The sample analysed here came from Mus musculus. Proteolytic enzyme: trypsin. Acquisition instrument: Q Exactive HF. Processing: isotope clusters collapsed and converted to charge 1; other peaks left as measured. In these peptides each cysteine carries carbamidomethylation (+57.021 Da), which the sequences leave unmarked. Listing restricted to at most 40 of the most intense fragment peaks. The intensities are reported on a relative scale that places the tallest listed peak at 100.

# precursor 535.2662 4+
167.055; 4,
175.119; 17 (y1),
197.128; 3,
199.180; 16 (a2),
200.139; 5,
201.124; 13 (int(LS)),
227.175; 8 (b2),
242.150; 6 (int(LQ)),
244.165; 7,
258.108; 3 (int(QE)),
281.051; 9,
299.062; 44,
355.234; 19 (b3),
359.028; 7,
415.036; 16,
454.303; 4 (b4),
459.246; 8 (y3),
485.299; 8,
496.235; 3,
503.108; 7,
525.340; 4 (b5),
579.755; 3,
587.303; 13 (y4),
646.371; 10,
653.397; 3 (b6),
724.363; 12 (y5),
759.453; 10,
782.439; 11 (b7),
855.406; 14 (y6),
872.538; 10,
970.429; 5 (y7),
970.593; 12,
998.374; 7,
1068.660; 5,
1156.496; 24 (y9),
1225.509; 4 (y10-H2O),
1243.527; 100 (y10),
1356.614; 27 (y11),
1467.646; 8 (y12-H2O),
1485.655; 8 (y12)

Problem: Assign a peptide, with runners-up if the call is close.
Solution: ILQVAQELSGEDMHQFHR
How sure: confident
Other contenders: nothing close

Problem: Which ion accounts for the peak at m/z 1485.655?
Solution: The peak at m/z 1485.655 is y12: the last 12 residues (ELSGEDMHQFHR), charge 1+.

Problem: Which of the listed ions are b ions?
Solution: b2, b3, b4, b5, b6 and b7.

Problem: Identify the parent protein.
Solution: Translin-associated protein X (Tsnax, Q9QZE7), residues 101 to 118.

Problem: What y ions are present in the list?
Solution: y1, y3, y4, y5, y6, y7, y9, y10, y11 and y12.